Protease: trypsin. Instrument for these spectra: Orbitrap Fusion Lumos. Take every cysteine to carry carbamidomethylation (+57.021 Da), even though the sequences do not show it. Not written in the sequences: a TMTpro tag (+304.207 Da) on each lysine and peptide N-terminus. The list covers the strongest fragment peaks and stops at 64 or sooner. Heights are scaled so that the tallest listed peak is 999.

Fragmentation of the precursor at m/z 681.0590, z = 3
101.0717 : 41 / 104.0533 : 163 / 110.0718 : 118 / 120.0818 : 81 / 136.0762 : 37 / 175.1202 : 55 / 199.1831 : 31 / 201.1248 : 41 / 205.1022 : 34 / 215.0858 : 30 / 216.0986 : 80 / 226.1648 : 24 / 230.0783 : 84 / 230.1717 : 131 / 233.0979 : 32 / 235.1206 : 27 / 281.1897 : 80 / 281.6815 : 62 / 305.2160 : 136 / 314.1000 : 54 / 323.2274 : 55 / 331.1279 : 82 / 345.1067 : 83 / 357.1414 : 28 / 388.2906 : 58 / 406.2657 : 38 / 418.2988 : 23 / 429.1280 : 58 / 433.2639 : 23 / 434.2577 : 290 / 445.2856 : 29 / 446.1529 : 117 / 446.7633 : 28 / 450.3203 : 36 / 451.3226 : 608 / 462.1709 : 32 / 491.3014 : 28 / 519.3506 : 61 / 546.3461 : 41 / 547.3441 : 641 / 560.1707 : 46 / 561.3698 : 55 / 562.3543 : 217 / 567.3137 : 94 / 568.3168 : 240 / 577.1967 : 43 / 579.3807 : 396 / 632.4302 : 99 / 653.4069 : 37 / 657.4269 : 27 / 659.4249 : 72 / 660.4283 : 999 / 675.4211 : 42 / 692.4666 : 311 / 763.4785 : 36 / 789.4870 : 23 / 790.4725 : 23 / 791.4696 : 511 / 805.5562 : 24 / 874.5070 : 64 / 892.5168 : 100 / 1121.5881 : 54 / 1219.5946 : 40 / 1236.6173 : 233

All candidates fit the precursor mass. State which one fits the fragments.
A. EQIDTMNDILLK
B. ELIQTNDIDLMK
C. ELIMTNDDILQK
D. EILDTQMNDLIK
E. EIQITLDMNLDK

Candidate C.

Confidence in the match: 0.99
Assigned peaks:
b3 660.4283
b2 547.3441
y1 451.3226
b4 791.4696
y2 579.3807
y3 692.4666
b1 434.2577
b8 1236.6173
y2-NH3 562.3543
imm. M 104.0533
cleaved tag 305.2160
int. TNDD 446.1529
b5 892.5168
a3 632.4302
int. ND 230.0783
int. NDD 345.1067
int. TND 331.1279
int. TN 216.0986
b5-H2O 874.5070
y2-NH3++ 281.6815
a2 519.3506
y2-H2O 561.3698
b7 1121.5881
imm. Q 101.0717
b8-NH3 1219.5946
a1 406.2657
a4 763.4785
int. MT-CO 205.1022
int. MTND 462.1709
int. MT 233.0979
int. MT-H2O 215.0858
y1++ 226.1648
y4 805.5562